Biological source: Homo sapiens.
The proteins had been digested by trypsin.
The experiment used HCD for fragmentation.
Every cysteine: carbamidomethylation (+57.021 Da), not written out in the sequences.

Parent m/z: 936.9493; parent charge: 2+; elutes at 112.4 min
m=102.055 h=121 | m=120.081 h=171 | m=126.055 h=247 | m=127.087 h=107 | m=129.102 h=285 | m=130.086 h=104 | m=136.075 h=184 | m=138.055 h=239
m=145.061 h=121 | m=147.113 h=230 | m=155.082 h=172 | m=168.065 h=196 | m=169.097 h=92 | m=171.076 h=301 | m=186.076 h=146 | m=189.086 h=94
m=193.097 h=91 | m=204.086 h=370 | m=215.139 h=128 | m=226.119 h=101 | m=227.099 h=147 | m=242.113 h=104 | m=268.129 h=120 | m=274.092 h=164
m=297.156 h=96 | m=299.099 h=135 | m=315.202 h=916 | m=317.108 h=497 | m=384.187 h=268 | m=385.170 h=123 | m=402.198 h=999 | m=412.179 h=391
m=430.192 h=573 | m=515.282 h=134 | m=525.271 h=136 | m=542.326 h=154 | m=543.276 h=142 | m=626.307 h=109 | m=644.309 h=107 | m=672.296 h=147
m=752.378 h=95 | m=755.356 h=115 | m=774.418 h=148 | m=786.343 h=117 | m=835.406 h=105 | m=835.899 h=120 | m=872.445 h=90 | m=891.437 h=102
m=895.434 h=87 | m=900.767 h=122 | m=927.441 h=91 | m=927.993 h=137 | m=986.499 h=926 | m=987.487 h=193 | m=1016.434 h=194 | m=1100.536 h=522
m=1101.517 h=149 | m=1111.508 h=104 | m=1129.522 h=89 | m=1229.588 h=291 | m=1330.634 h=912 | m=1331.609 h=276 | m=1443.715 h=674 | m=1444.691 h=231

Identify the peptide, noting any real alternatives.
SGDGIITENPDTMGGIPAK, probability 0.99

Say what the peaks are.
147.113: y1
315.202: y3
542.326: y6
774.418: y8
986.499: y10
1100.536: y11
1229.588: y12
1330.634: y13
1443.715: y14
145.061: b2
317.108: b4
430.192: b5
543.276: b6
129.102: y1-H2O
130.086: y1-NH3
299.099: b4-H2O
412.179: b5-H2O
525.271: b6-H2O
626.307: b7-H2O
755.356: b8-H2O
402.198: a5
515.282: a6
169.097: int PA
215.139: int IT
102.055: immonium E

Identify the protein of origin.
Phosphatidylinositol 4-phosphate 5-kinase type-1 beta (PIP5K1B, O14986), residues 317 to 335.

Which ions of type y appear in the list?
y1, y3, y6, y8, y10, y11, y12, y13 and y14.

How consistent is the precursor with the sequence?
From the calculated m/z, 936.9540, an error of -5.0 ppm follows.